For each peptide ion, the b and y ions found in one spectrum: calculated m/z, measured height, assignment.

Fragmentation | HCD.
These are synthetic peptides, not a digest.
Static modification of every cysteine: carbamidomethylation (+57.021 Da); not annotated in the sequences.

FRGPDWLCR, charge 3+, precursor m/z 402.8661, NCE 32
335.15   100 (y2)
573.28   96 (b5)
448.23   84 (y3)
175.12   27 (y1)
634.31   21 (y4)
759.36   18 (b6)
361.20   17 (b3)
304.18   14 (b2)
530.26   6 (y8 2+)
749.34   5 (y5)
224.62   3 (y3 2+)
380.18   3 (b6 2+)
181.10   1 (b3 2+)
168.08   1 (y2 2+)
458.25   1 (b4)
903.41   1 (y7)

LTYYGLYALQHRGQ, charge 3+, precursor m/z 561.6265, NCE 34
809.44   100 (y7)
497.26   87 (y4)
972.50   85 (y8)
571.81   84 (y10 2+)
625.32   80 (y5)
653.34   71 (y11 2+)
738.40   71 (y6)
360.20   56 (y3)
215.14   49 (b2)
1142.61   49 (y10)
486.75   48 (y8 2+)
405.22   42 (y7 2+)
734.87   30 (y12 2+)
543.30   18 (y9 2+)
1305.67   14 (y11)
785.39   14 (y13 2+)
1085.59   10 (y9)
369.70   10 (y6 2+)
378.20   3 (b3)
249.13   3 (y4 2+)
147.08   3 (y1)
204.10   3 (y2)
598.29   2 (b5)
313.16   2 (y5 2+)
740.39   2 (b12 2+)

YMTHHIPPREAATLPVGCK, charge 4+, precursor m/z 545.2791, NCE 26
560.29   100 (y5)
280.65   99 (y5 2+)
698.37   83 (y13 2+)
753.37   83 (b13 2+)
628.67   40 (y17 3+)
809.91   34 (b14 2+)
672.35   34 (y18 3+)
364.16   20 (y3)
670.28   19 (b5)
267.11   16 (b4 2+)
463.23   16 (y4)
702.85   16 (b12 2+)
783.36   16 (b6)
823.45   14 (y15 2+)
392.18   12 (b6 2+)
465.92   11 (y13 3+)
754.92   10 (y14 2+)
502.58   10 (b13 3+)
649.85   9 (y12 2+)
540.28   7 (b14 3+)
335.64   7 (b5 2+)
294.14   7 (b7 3+)
147.11   6 (y1)
295.11   3 (b2)
594.99   3 (y16 3+)
468.90   3 (b12 3+)
549.30   3 (y15 3+)

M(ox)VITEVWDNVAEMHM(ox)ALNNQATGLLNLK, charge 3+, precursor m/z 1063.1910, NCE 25
1414.69   100 (y25 2+)
1250.11   97 (y22 2+)
360.20   70 (b3)
1471.23   52 (y26 2+)
1299.64   48 (y23 2+)
247.11   46 (b2)
1364.17   33 (y24 2+)
1157.07   30 (y21 2+)
689.35   26 (b6)
590.29   23 (b5)
993.00   22 (y18 2+)
1042.54   20 (y19 2+)
461.24   20 (b4)
1099.56   18 (y20 2+)
875.43   15 (b7)
957.48   9 (y17 2+)
827.44   8 (y15 2+)
829.51   7 (y8)
892.96   6 (y16 2+)
147.11   4 (y1)

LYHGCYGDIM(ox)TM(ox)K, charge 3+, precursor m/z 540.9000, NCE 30
966.38   100 (b8)
542.23   100 (y4)
395.20   56 (y3)
631.27   50 (b5)
655.32   44 (y5)
483.69   43 (b8 2+)
827.36   43 (y7)
770.34   34 (y6)
328.16   31 (y5 2+)
414.21   31 (b3)
851.35   22 (b7)
294.15   20 (y2)
147.11   17 (y1)
794.33   15 (b6)
471.24   13 (b4)
1079.46   12 (b9)
754.30   6 (y12 2+)
316.14   5 (b5 2+)
495.72   5 (y8 2+)
271.62   4 (y4 2+)
397.67   4 (b6 2+)
672.77   4 (y11 2+)
990.43   3 (y8)
277.15   2 (b2)
385.67   2 (y6 2+)
664.28   2 (b11 2+)
426.18   1 (b7 2+)
613.75   1 (b10 2+)

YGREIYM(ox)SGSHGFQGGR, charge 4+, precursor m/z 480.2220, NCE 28
495.23   100 (y10 2+)
568.75   63 (y11 2+)
585.61   47 (y16 3+)
619.32   40 (b5)
621.31   27 (y6)
564.29   24 (y5)
451.71   23 (y9 2+)
782.38   19 (b6)
417.22   16 (y4)
379.69   15 (y7 2+)
289.16   14 (y3)
650.28   13 (y12 2+)
433.86   11 (y12 3+)
506.24   9 (b4)
465.21   7 (b7 2+)
423.20   7 (y8 2+)
391.70   6 (b6 2+)
566.60   5 (y15 3+)
175.12   4 (y1)
758.37   4 (y7)
379.50   4 (y11 3+)
310.16   4 (b5 2+)
989.45   3 (y10)
377.19   2 (b3)
330.49   2 (y10 3+)
232.14   2 (y2)
253.62   2 (b4 2+)

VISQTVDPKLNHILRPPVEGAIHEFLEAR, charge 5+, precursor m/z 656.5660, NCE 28
635.35   100 (y5)
846.14   65 (y22 3+)
213.16   42 (b2)
246.16   28 (y2)
764.39   27 (y6)
951.19   27 (y25 3+)
451.23   24 (y7 2+)
884.49   17 (y23 3+)
901.45   15 (y7)
917.50   12 (y16 2+)
917.51   12 (y24 3+)
771.09   11 (y20 3+)
782.91   8 (y14 2+)
733.40   7 (y19 3+)
488.28   7 (y4)
695.38   7 (y18 3+)
571.80   7 (y10 2+)
175.12   7 (y1)
974.04   6 (y17 2+)
649.70   6 (y17 3+)
813.79   5 (y21 3+)
743.39   5 (b7)
1042.57   5 (y18 2+)
1099.60   5 (y19 2+)
734.38   4 (y13 2+)
300.19   4 (b3)
612.00   4 (y16 3+)
375.20   3 (y3)
1085.57   3 (y9)
507.77   3 (y8 2+)
543.29   2 (y9 2+)

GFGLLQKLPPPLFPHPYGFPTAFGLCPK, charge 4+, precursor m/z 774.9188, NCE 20
747.38   100 (y20 3+)
857.52   77 (b8)
1072.05   49 (y19 2+)
1120.57   41 (y20 2+)
477.79   39 (b9 2+)
721.37   36 (y6)
1023.52   35 (y18 2+)
574.30   34 (y5)
1054.08   29 (b19 2+)
495.76   25 (y9 2+)
526.32   25 (b10 2+)
361.19   20 (y6 2+)
1188.65   17 (b22 2+)
792.41   16 (y7)
744.44   14 (b7)
429.27   12 (b8 2+)
908.16   9 (y24 3+)
964.86   8 (y26 3+)
893.45   8 (y8)
715.03   8 (y19 3+)
262.12   7 (b3)
769.09   7 (b21 3+)
205.10   7 (b2)
488.29   6 (b5)
517.28   6 (y4)
375.20   6 (b4)
990.51   6 (y9)
870.46   5 (y23 3+)
404.20   5 (y3)
244.17   5 (y2)
974.99   4 (y17 2+)
727.86   4 (y13 2+)
844.92   4 (y15 2+)
372.72   4 (b7 2+)
954.58   4 (b9)
616.35   4 (b6)
396.71   3 (y7 2+)
918.45   3 (y16 2+)
574.84   3 (b11 2+)
704.92   2 (b13 2+)
631.39   2 (b12 2+)
735.41   2 (b20 3+)
827.78   2 (y22 3+)
792.77   2 (b22 3+)
682.68   2 (y18 3+)
753.45   2 (b14 2+)
945.85   2 (y25 3+)
821.98   2 (b15 2+)
1454.71   1 (y13)
703.06   1 (b19 3+)
1177.11   1 (y21 2+)
1408.84   1 (b13)
841.79   1 (b23 3+)
796.39   1 (y14 2+)
147.11   1 (y1)

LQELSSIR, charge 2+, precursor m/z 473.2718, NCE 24
704.39   100 (y6)
242.15   58 (b2)
462.27   26 (y4)
575.35   25 (y5)
371.19   21 (b3)
416.73   16 (y7 2+)
175.12   16 (y1)
832.45   10 (y7)

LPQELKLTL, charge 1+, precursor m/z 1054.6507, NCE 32
468.25   100 (b4)
822.51   61 (b7)
709.42   60 (b6)
581.33   49 (b5)
923.56   24 (b8)
474.33   19 (y4)
941.57   14 (y8)
339.20   11 (b3)
587.41   10 (y5)
211.14   8 (b2)

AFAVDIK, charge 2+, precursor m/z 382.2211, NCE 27
545.33   100 (y5)
260.20   41 (y2)
219.11   29 (b2)
474.29   17 (y4)
692.40   15 (y6)
375.22   14 (y3)
147.11   11 (y1)
290.15   5 (b3)
346.70   4 (y6 2+)
273.17   1 (y5 2+)